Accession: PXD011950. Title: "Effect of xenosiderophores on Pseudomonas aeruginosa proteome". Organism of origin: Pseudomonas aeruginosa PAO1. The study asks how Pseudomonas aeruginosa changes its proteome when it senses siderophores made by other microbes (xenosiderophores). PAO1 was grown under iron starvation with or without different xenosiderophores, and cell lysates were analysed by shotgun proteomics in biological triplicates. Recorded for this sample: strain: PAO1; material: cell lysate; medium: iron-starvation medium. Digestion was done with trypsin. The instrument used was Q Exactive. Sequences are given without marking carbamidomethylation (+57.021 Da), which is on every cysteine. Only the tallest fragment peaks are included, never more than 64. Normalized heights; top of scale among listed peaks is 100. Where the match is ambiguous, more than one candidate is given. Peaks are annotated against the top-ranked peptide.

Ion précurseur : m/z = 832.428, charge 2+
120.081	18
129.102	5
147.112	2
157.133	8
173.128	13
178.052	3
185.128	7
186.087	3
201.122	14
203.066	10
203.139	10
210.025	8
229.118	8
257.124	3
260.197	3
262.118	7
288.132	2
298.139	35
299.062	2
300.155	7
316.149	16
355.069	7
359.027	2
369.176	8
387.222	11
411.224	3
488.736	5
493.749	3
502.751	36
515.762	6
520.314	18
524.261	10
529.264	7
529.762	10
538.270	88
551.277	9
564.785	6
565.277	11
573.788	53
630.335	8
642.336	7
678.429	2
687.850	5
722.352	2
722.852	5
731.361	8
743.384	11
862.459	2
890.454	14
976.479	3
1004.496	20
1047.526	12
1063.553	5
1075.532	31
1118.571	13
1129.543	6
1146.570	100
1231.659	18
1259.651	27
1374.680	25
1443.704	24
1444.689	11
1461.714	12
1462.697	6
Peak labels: 120.081 is immonium F; 173.128 is int SL-CO; 185.128 is y2-H2O; 186.087 is int NA; 201.122 is int SL; 203.066 is int DS; 203.139 is y2; 229.118 is int ID; 257.124 is int NAA; 262.118 is int FN; 298.139 is int IDS-H2O; 300.155 is int AID; 316.149 is int IDS; 493.749 is b9-H2O++; 502.751 is b9++; 529.264 is b10-H2O++; 529.762 is b10-NH3++; 538.270 is b10++; 564.785 is b11-H2O++; 565.277 is b11-NH3++; 573.788 is b11++; 630.335 is b12++; 642.336 is b6; 687.850 is b13++; 722.352 is b14-H2O++; 722.852 is b14-NH3++; 731.361 is b14++; 743.384 is b7; 862.459 is a8; 890.454 is b8; 1004.496 is b9; 1075.532 is b10; 1118.571 is a11; 1129.543 is b11-NH3; 1146.570 is b11; 1231.659 is a12; 1259.651 is b12; 1374.680 is b13; 1443.704 is b14-H2O; 1444.689 is b14-NH3; 1461.714 is b14
Top hit: VMRPSATFNAAIDSLA
Conf.: very high
PTMs: none | Elemental formula: C72H118N20O23S | Calculated monoisotopic mass: 1662.8399 Da | Bonds covered: 9 of 15 | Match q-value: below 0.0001 | Organism: Pseudomonas aeruginosa | Neutral mass: 1662.841 Da